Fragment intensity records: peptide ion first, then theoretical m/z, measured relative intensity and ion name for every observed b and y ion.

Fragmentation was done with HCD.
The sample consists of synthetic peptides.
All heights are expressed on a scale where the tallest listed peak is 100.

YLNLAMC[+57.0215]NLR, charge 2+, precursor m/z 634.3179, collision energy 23
175.1190 10 y1+
277.1547 36 b2+
391.1976 51 b3+
402.2459 3 y3+
496.2442 24 y8++
504.2816 21 b4+
552.7863 11 y9++
562.2766 26 y4+
575.3188 16 b5+
693.3171 69 y5+
706.3593 5 b6+
764.3542 100 y6+
877.4382 29 y7+
991.4812 71 y8+

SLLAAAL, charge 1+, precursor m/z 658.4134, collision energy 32
132.1019 6 y1+
201.1234 68 b2+
203.1390 24 y2+
314.2074 100 b3+
385.2445 59 b4+
456.2816 33 b5+
527.3188 10 b6+

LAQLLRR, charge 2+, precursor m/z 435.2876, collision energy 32
175.1190 100 y1+
185.1284 23 b2+
313.1870 29 b3+
331.2201 7 y2+
343.2270 18 y5++
378.7456 36 y6++
426.2711 11 b4+
444.3041 14 y3+
557.3882 14 y4+
685.4468 12 y5+
695.4563 19 b6+
756.4839 14 y6+

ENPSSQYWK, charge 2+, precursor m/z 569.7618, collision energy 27
147.1128 8 y1+
244.0928 16 b2+
333.1921 8 y2+
448.2191 100 y7++
496.2554 7 y3+
505.2405 2 y8++
624.3140 4 y4+
711.3461 12 y5+
798.3781 12 y6+
895.4308 52 y7+

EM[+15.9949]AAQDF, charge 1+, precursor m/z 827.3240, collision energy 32
166.0863 40 y1+
277.0853 67 b2+
281.1132 10 y2+
348.1224 100 b3+
409.1718 20 y3+
419.1595 30 b4+
480.2089 7 y4+
547.2181 10 b5+
551.2460 7 y5+

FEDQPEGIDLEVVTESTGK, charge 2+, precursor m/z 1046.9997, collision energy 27
277.1183 28 b2+
392.1452 16 b3+
392.2140 12 y4+
520.2038 35 b4+
521.2566 5 y5+
622.3043 17 y6+
721.3727 13 y7+
787.4014 57 y15++
820.4411 8 y8+
916.4047 6 b8+
949.4836 10 y9+
1062.5677 8 y10+
1177.5947 36 y11+
1290.6787 9 y12+
1347.7002 20 y13+
1476.7428 8 y14+
1573.7955 100 y15+
1816.8811 5 y17+

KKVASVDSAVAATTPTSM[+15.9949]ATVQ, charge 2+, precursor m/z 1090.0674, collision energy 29
147.0764 38 y1+
246.1448 27 y2+
257.1972 6 b2+
347.1925 5 y3+
356.2656 8 b3+
418.2296 12 y4+
427.3027 10 b4+
514.3348 6 b5+
565.2650 8 y5+
652.2971 9 y6+
728.4301 34 b7+
764.4225 7 b16++
807.9385 8 b17++
815.4622 8 b8+
850.3975 100 y8+
881.4562 13 b18++
886.4993 41 b9+
916.9747 27 b19++
951.4452 28 y9+
967.4986 42 b20++
985.5677 84 b10+
1017.0328 45 b21++
1056.6047 54 b11+
1123.5299 8 y11+
1127.6418 46 b12+
1228.6896 36 b13+
1329.7373 59 b14+

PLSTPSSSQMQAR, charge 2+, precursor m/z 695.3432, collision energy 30
175.1190 4 y1+
211.1441 23 b2+
246.1561 1 y2+
298.1761 13 b3+
399.2238 8 b4+
496.2349 14 y9++
546.7587 5 y10++
633.3137 2 y5+
720.3458 4 y6+
807.3777 7 y7+
894.4098 8 y8+
991.4626 100 y9+
1092.5103 15 y10+
1179.5422 50 y11+
1292.6263 7 y12+